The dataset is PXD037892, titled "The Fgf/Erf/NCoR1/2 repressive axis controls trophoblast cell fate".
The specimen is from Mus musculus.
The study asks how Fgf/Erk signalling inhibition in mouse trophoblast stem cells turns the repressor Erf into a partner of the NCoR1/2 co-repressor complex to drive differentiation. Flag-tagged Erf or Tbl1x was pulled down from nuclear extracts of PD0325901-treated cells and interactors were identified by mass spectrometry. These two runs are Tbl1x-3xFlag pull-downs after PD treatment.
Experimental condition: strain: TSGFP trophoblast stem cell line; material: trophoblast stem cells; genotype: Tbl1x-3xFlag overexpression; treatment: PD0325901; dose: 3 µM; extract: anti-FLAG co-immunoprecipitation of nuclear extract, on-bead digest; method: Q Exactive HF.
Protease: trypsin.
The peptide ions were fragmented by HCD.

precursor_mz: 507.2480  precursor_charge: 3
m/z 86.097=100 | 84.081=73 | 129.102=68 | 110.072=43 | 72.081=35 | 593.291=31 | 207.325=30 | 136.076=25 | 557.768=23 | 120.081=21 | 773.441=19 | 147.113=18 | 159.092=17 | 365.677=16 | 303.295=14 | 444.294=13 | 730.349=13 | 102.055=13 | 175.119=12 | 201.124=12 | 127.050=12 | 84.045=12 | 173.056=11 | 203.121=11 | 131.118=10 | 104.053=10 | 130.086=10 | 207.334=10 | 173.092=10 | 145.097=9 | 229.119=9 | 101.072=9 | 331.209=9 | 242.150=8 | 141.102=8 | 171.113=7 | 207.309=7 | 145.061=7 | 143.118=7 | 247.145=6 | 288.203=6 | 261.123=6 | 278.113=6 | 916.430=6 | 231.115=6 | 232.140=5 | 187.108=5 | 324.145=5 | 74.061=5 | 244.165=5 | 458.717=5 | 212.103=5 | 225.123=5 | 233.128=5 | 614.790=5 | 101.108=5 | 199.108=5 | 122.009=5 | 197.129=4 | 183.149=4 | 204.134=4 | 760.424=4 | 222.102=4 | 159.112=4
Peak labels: 175.119 y1; 232.140 y2; 331.209 y3; 444.294 y4; 593.291 y5; 730.349 y6; 365.677 y6(2+); 916.430 y7; 458.717 y7(2+); 557.768 y9(2+); 614.790 y10(2+); 101.108 a1; 171.113 PT-CO internal; 199.108 PT internal; 212.103 NP internal; 278.113 YN internal; 324.145 WH internal; 72.081 immonium V; 74.061 immonium T; 84.081 immonium K-NH3; 86.097 immonium L/I; 110.072 immonium H; 136.076 immonium Y; 159.092 immonium W
Interpretation: KYNPTWHC[Methylthio]IVGR (0.99)
Chemical formula: C68H102N20O16S2 | Calculated mass: 1518.7224 Da | Mass error: -0.2 ppm | Bonds covered: 9 of 11 | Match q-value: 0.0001